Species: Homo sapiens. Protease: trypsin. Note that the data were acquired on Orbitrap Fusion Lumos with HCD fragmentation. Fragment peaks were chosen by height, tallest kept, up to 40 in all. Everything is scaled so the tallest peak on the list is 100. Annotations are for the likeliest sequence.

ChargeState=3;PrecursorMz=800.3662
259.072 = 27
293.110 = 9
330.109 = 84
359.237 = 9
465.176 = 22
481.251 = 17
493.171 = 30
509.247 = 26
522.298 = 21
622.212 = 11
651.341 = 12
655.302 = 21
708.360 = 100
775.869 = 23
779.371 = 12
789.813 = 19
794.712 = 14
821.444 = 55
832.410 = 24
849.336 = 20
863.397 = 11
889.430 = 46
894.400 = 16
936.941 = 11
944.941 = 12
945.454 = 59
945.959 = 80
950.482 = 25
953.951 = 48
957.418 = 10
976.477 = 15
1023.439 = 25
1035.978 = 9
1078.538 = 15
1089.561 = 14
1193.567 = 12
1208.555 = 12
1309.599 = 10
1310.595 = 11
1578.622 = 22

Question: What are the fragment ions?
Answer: 359.237 -> y(3); 522.298 -> y(4); 651.341 -> y(5); 708.360 -> y(6); 821.444 -> y(7); 950.482 -> y(8); 1078.538 -> y(9); 1193.567 -> y(10); 775.869 -> y(13)^2; 832.410 -> y(14)^2; 889.430 -> y(15)^2; 953.951 -> y(16)^2; 259.072 -> b(2); 330.109 -> b(3); 493.171 -> b(4); 622.212 -> b(5); 849.336 -> b(7); 1578.622 -> b(13); 789.813 -> b(13)^2; 944.941 -> y(16)-H2O^2; 465.176 -> a(4); 293.110 -> internal YE

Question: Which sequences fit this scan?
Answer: (pyro)-QM(ox)AYENLNDKDQELGEYLAR, 99%

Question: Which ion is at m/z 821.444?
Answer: The peak at m/z 821.444 comes from y(7), that is, the last 7 residues (LGEYLAR), charge 1+.

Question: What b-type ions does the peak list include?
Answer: b2, b3, b4, b5, b7 and b13.